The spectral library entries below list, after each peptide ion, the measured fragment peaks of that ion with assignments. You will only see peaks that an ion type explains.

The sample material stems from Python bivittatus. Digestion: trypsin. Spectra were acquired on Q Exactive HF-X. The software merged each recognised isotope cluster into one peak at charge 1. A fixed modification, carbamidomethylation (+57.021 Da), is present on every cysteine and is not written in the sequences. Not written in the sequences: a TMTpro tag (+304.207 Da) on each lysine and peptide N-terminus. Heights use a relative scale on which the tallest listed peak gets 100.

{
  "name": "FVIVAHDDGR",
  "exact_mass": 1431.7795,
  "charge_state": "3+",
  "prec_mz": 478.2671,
  "productMz": [110.072, 112.087, 120.081, 158.092, 175.119, 181.108, 185.165, 209.103, 213.160, 215.114, 232.140, 253.093, 305.214, 308.171, 324.130, 330.141, 347.167, 368.120, 424.288, 439.157, 445.168, 452.283, 462.194, 523.357, 551.351, 581.243, 582.226, 599.253, 636.441, 652.278, 653.263, 664.436, 670.290, 735.509, 763.504, 769.359, 834.542, 882.443, 981.511, 1432.786],
  "relInt": [46, 3, 5, 6, 8, 5, 3, 12, 2, 5, 65, 8, 6, 2, 4, 2, 29, 4, 10, 3, 3, 69, 26, 11, 100, 1, 3, 58, 6, 1, 2, 55, 47, 1, 11, 26, 4, 9, 5, 2],
  "assignment": ["immonium H", "immonium R-NH3", "immonium F", "y1-NH3+", "y1+", "int(AH-CO)", "int(VI-CO)", "int(AH)", "int(VI)", "y2-NH3+", "y2+", "int(HD)", "tag ion", "int(VAH)", "int(AHD)", "y3-NH3+", "y3+", "int(HDD)", "a1+", "int(AHDD)", "y4-NH3+", "b1+", "y4+", "a2+", "b2+", "y5-H2O+", "y5-NH3+", "y5+", "a3+", "y6-H2O+", "y6-NH3+", "b3+", "y6+", "a4+", "b4+", "y7+", "b5+", "y8+", "y9+", "prec+"]
}
P(correct): 0.99

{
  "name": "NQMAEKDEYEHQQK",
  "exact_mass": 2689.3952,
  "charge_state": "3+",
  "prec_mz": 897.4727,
  "productMz": [110.072, 305.214, 419.257, 451.320, 547.315, 562.351, 579.378, 678.356, 689.426, 690.411, 707.437, 749.392, 844.496, 878.436, 973.538, 1136.601, 1247.632, 1265.643, 1310.737, 1380.669, 1425.765, 1554.807, 1689.874, 1717.870, 1812.975, 1818.916, 1846.912, 1942.014, 1955.977, 1983.970, 2013.050, 2112.030, 2144.093, 2240.088, 2255.134, 2690.399],
  "relInt": [2, 6, 6, 11, 5, 3, 11, 5, 2, 4, 10, 4, 14, 4, 3, 5, 3, 2, 3, 3, 12, 6, 2, 5, 3, 2, 14, 2, 4, 8, 3, 6, 2, 5, 1, 100],
  "assignment": ["immonium H", "tag ion", "b1+", "y1+", "b2+", "y2-NH3+", "y2+", "b3+", "y3-H2O+", "y3-NH3+", "y3+", "b4+", "y4+", "b5+", "y5+", "y6+", "y7-H2O+", "y7+", "b6+", "y8+", "b7+", "b8+", "a9+", "b9+", "y9+", "a10+", "b10+", "y10+", "a11+", "b11+", "y11+", "b12+", "y12+", "b13+", "y13-NH3+", "prec+"]
}
P(correct): 0.99

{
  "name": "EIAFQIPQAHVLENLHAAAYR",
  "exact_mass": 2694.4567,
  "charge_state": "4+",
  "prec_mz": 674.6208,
  "productMz": [110.072, 120.081, 136.076, 175.119, 181.108, 198.124, 209.103, 209.140, 226.119, 237.135, 276.134, 297.156, 305.215, 308.172, 409.219, 434.216, 434.257, 480.257, 533.284, 547.341, 551.294, 590.384, 618.378, 646.367, 688.352, 737.452, 765.447, 801.438, 865.511, 893.505, 915.480, 1006.589, 1044.522, 1139.592, 1157.606, 1256.674, 1393.733, 1464.771, 1575.807, 1672.858, 1689.881, 1895.031],
  "relInt": [36, 74, 4, 11, 5, 4, 12, 6, 19, 7, 13, 15, 3, 8, 5, 16, 19, 15, 12, 28, 33, 5, 100, 5, 33, 6, 52, 7, 8, 58, 16, 14, 24, 6, 63, 35, 28, 21, 11, 7, 56, 5],
  "assignment": ["immonium H", "immonium F", "immonium Y", "y1+", "int(AH-CO)", "int(PQ-CO)", "int(AH)", "int(HV-CO)", "int(PQ)", "int(HV)", "int(FQ)", "int(PQA)", "tag ion", "int(AHV)", "y3+", "int(PQAH)", "b1+", "y4+", "int(PQAHV)", "b2+", "y5+", "a3+", "b3+", "int(PQAHVL)", "y6+", "a4+", "b4+", "y7+", "a5+", "b5+", "y8+", "b6+", "y9+", "y10-H2O+", "y10+", "y11+", "y12+", "y13+", "y14-NH3+", "y15-NH3+", "y15+", "b14+"]
}
P(correct): 0.99

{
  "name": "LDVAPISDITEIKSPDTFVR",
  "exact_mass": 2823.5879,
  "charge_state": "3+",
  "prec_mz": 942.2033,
  "productMz": [120.081, 175.119, 183.149, 211.144, 305.215, 390.304, 413.203, 418.299, 522.304, 533.326, 632.394, 703.430, 734.383, 821.415, 913.569, 1115.623, 1253.719, 1366.808, 1495.837, 1596.889, 1709.975, 2004.183, 2091.219, 2122.170, 2193.203, 2292.277, 2303.298, 2407.296, 2824.592],
  "relInt": [3, 9, 2, 2, 7, 2, 3, 8, 15, 13, 9, 26, 5, 9, 4, 6, 6, 3, 3, 8, 8, 6, 3, 23, 6, 6, 4, 5, 100],
  "assignment": ["immonium F", "y1+", "int(PI-CO)", "int(PI)", "tag ion", "a1+", "int(PISD)", "b1+", "y4+", "b2+", "b3+", "b4+", "y6+", "y7+", "b6+", "b8+", "y8+", "y9+", "y10+", "y11+", "y12+", "b13+", "b14+", "y16+", "y17+", "y18+", "b16+", "y19+", "prec+"]
}
P(correct): 0.99

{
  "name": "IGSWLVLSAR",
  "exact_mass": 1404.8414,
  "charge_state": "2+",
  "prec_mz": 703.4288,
  "productMz": [112.087, 158.092, 159.092, 175.119, 229.130, 246.156, 305.214, 316.162, 331.140, 333.188, 390.304, 418.299, 429.246, 444.224, 446.272, 475.320, 545.341, 562.352, 658.426, 720.437, 748.432, 844.505, 861.516, 931.536, 960.584, 988.558, 1073.670, 1405.849],
  "relInt": [2, 3, 2, 15, 3, 2, 7, 4, 1, 3, 6, 10, 2, 3, 3, 2, 2, 4, 2, 1, 13, 3, 16, 2, 10, 17, 2, 100],
  "assignment": ["immonium R-NH3", "y1-NH3+", "immonium W", "y1+", "y2-NH3+", "y2+", "tag ion", "y3-NH3+", "int(GSW)", "y3+", "a1+", "b1+", "y4-NH3+", "int(GSWL)", "y4+", "b2+", "y5+", "b3+", "y6+", "a4+", "b4+", "y7+", "b5+", "y8+", "b6+", "y9+", "b7+", "prec+"]
}
P(correct): 0.99